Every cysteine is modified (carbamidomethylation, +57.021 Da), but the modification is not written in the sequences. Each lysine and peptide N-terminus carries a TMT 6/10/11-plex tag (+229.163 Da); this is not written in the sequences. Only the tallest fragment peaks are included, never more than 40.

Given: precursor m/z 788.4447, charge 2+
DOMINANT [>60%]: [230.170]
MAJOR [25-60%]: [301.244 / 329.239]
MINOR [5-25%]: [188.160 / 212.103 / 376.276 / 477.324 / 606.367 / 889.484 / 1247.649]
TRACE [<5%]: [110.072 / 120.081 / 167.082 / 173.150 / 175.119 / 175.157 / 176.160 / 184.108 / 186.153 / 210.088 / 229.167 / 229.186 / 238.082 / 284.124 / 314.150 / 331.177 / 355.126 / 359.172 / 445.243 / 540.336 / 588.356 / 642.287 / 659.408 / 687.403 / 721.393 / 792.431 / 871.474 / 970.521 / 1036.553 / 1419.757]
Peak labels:
- y1+ +K, 376.276
- y2+ +T, 477.324
- y3+ +E, 606.367
- y4+ +D, 721.393
- y5+ +A, 792.431
- y6+ +P, 889.484
- y6++, 445.243
- y7+ +F, 1036.553
- y9+ +PN, 1247.649
- b1+ +V, 329.239
- b3+ +PN, 540.336
- b4+ +F, 687.403
- b7+ +PAD, 970.521
- y3-H2O+, 588.356
- y6-H2O+, 871.474
- a1+, 301.244
- a4+, 659.408
- int. PN-CO, 184.108
- int. PN, 212.103
- int. PAD, 284.124
- int. PNF, 359.172
- int. PNFPAD, 642.287
- Imm-F, 120.081
- tag ion, 230.170
Peptide call: VPNFPADETK (prob. 0.99)
PTMs: only the fixed ones; Precursor error: +2.4 ppm; Neutral mass: 1574.875 Da; Stretches of unproven order: P2-N3

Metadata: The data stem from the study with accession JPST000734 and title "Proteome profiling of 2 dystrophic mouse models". Sample: Mus musculus. Sample conditions: strain: C57BL/6 background; material: tibialis anterior muscle; health: mixed: healthy and Duchenne muscular dystrophy models; time: 16 weeks of age; multiplexed genotypes: wild type, mdx, mdx52 (3 mice each); fraction: IEF fraction 45. The proteins were cleaved with trypsin. Instrument = Q Exactive; fragmentation = HCD.